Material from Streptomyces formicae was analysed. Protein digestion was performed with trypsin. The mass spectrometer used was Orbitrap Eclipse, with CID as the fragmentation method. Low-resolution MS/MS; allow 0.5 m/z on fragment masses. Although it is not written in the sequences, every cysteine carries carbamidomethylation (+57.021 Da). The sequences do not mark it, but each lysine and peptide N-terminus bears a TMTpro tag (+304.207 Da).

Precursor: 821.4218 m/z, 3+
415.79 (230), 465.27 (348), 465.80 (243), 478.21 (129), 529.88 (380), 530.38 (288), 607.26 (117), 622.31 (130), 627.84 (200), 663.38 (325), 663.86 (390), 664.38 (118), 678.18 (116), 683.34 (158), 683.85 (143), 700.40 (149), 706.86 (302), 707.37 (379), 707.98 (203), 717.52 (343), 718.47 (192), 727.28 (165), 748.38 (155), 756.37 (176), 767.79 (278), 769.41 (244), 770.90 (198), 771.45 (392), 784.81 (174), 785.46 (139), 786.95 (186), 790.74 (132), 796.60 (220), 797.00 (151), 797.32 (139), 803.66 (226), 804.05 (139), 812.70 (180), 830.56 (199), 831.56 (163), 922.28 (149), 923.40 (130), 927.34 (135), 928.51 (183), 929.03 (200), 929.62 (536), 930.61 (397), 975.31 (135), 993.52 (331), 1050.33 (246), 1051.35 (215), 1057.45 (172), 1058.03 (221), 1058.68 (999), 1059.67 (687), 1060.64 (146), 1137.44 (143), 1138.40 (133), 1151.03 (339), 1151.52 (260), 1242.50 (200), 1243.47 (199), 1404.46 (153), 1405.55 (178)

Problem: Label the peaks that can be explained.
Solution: 478.21 y5 | 529.88 b7²⁺ | 607.26 y6 | 663.38 b10²⁺ | 678.18 y7 | 707.37 b11²⁺ | 717.52 b4 | 718.47 b4 13C | 771.45 b13²⁺ | 830.56 b5 | 922.28 y9 | 928.51 b16²⁺ | 929.62 b6 | 930.61 b6 13C | 975.31 y10-H2O | 993.52 b17²⁺ or y10 | 1050.33 y11 | 1058.03 b18²⁺ | 1058.68 b7 | 1059.67 b7 13C | 1137.44 y12 | 1151.03 b20²⁺ | 1404.46 y15

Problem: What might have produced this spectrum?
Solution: IVTVLVEPVASGADEAEEGESG
Assignment confidence: almost certain, 99%
Not ruled out: none found